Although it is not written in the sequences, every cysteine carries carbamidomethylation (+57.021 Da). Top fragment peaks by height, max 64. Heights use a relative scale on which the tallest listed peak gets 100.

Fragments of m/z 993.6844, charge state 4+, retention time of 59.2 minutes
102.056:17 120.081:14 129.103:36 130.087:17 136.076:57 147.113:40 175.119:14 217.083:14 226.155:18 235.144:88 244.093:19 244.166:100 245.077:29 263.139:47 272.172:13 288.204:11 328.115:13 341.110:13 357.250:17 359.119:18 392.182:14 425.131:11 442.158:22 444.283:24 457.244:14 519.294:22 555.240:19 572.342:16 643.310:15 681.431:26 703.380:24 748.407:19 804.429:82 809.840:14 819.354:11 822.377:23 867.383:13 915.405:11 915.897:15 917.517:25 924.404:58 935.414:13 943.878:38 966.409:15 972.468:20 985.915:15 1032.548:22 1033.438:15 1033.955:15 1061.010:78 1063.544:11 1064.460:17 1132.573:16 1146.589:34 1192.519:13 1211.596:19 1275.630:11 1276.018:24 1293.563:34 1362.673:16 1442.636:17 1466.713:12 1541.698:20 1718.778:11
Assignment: YVESDDEKPLDDETVNEDASNENSENDITMQSLPK at M+1 (highly likely)
Molecular formula: C162H252N42O72S
Theoretical neutral mass: 3969.7069 Da
Explained intensity: 53%
Protein match: Transcriptional regulator ATRX (ATRX, P46100)
Residues: 89-123
Peak labels: 102.056 is imm E; 129.103 is y1-H2O; 130.087 is y1-NH3; 136.076 is imm Y; 147.113 is y1; 217.083 is internal ES; 226.155 is y2-H2O; 235.144 is a2; 244.093 is internal NE; 244.166 is y2; 245.077 is internal DE; 263.139 is b2; 341.110 is internal NED-H2O; 357.250 is y3; 359.119 is internal NED; 392.182 is b3; 444.283 is y4; 572.342 is y5; 703.380 is y6; 804.429 is y7; 809.840 is b14-H2O++; 917.517 is y8; 966.409 is b8; 1032.548 is y9; 1146.589 is y10; 1275.630 is y11; 1362.673 is y12

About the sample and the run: The sample material stems from Homo sapiens. Recorded for this sample: material: bladder tissue; method: LC-MS/MS, Q Exactive HF. Proteins were digested with trypsin. Fragmentation used: HCD.